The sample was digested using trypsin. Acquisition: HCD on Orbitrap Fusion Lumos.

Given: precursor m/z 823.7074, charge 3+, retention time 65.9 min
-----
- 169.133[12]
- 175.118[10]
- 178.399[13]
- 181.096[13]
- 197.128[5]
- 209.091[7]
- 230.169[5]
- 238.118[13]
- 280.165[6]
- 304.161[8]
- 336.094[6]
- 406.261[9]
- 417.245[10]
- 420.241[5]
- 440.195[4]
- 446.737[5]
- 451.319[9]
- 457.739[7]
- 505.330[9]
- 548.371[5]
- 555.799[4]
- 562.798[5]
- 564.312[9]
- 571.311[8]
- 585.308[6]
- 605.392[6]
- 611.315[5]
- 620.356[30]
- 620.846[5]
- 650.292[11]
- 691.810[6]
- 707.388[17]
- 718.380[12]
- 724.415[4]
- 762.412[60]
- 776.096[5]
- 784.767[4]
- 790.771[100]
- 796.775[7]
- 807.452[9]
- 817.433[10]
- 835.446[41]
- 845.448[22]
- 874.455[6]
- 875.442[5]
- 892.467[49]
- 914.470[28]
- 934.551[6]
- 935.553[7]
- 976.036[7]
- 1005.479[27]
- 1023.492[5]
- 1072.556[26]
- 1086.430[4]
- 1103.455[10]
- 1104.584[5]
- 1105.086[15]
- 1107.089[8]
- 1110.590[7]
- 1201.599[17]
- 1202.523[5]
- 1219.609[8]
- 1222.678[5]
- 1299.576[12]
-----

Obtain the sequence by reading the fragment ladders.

In neutral form, the 3+ precursor at m/z 823.7074 has a mass of 2468.100 Da.

y series, C-terminal end first, starting from the mass of water plus a proton (19.018):
y1 175.118: +156.100 = R
y2 304.161: +129.043 = E
y3 417.245: +113.084 = L/I
y4 564.312: +147.067 = F
y6 762.412: +198.100 = possibly P + T
y? 1103.455: +341.043 = an unread stretch
y? 1202.523: +99.068 = V
y? 1299.576: +97.053 = P
From the last y ion to the whole peptide (MH+): 1169.53 = an unread stretch

b ladder from the N-terminus, baseline proton = 1.007:
b1 406.261: +405.254 = T with the terminal +304.21
b2 505.330: +99.069 = V
b3 620.356: +115.026 = D
b4 707.388: +87.032 = S
b5 835.446: +128.058 = Q
b6 892.467: +57.021 = G

From b 892.467, y 1299.576 and the neutral mass: 278.07 = possibly D + Y, or M + M(+15.99)

The steps fix (tmtpro)-TVDSQG(278.07 Da)PV(341.043 Da)(198.100 Da)FLER, where a mass stands for residues that they leave open. L stands for leucine or isoleucine, which have the same mass.

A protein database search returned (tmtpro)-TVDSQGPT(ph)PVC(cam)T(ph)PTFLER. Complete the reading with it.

278.07 = PT(ph) (calculated 278.067)
341.043 = C(cam)T(ph) (calculated 341.045)
198.100 = PT (calculated 198.100)
Total: 2468.102 Da calculated, 2468.100 Da from the precursor.

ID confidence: near certain, 99%
Peak annotations:
175.118 → y1
304.161 → y2
417.245 → y3
564.312 → y4
762.412 → y6
1103.455 → y8
1202.523 → y9
1299.576 → y10
650.292 → y10++
406.261 → b1
505.330 → b2
620.356 → b3
707.388 → b4
835.446 → b5
892.467 → b6
845.448 → y7-H3PO4
1005.479 → y8-H3PO4
1086.430 → y8-NH3
1201.599 → y10-H3PO4
691.810 → y11-H3PO4++
817.433 → b5-H2O
874.455 → b6-H2O
875.442 → b6-NH3
1072.556 → b8-H3PO4
807.452 → a5
169.133 → int PV-CO
197.128 → int PV
336.094 → int GPT(ph)